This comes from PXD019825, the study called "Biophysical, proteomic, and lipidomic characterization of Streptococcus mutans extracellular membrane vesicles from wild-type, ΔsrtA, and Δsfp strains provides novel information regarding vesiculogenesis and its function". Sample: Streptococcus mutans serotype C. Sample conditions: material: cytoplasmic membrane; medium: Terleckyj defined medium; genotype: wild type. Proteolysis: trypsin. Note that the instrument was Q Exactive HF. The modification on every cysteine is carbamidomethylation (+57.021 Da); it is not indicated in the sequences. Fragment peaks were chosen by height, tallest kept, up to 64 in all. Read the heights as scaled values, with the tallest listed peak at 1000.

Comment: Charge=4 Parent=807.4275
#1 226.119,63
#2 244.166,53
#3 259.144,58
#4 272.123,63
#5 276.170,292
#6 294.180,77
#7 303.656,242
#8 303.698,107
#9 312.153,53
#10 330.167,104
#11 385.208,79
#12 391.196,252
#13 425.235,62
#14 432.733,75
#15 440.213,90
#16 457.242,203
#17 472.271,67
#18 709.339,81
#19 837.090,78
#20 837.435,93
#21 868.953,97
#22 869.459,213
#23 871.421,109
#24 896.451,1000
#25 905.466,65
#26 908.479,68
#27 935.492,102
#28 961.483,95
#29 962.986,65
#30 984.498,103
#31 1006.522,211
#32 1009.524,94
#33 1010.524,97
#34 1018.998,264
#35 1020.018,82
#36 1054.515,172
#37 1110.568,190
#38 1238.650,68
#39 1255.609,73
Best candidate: FKDITLPIRPQEFSNSDKTIPNLDYFK
P(correct): 90%
Modified residues: none
Error: +3.1 ppm
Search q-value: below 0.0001
Protein's organism: Streptococcus mutans
Precursor neutral mass: 3225.681 Da
Stretches of unproven order: F1-K2, T5-L6, P7-D17, P21-D24, F26-K27
Matched peaks:
#1 226.119,63 PQ internal
#2 244.166,53 unassigned
#3 259.144,58 b2-NH3
#4 272.123,63 unassigned
#5 276.170,292 b2
#6 294.180,77 y2
#7 303.656,242 unassigned
#8 303.698,107 unassigned
#9 312.153,53 DIT-H2O internal
#10 330.167,104 DIT internal
#11 385.208,79 unassigned
#12 391.196,252 b3
#13 425.235,62 unassigned
#14 432.733,75 unassigned
#15 440.213,90 y3-NH3
#16 457.242,203 y3
#17 472.271,67 unassigned
#18 709.339,81 unassigned
#19 837.090,78 y21 3+
#20 837.435,93 unassigned
#21 868.953,97 unassigned
#22 869.459,213 unassigned
#23 871.421,109 unassigned
#24 896.451,1000 y7
#25 905.466,65 unassigned
#26 908.479,68 y23 3+
#27 935.492,102 unassigned
#28 961.483,95 unassigned
#29 962.986,65 unassigned
#30 984.498,103 y25 3+
#31 1006.522,211 unassigned
#32 1009.524,94 y8
#33 1010.524,97 y8 isotope
#34 1018.998,264 unassigned
#35 1020.018,82 unassigned
#36 1054.515,172 unassigned
#37 1110.568,190 y9
#38 1238.650,68 y10
#39 1255.609,73 unassigned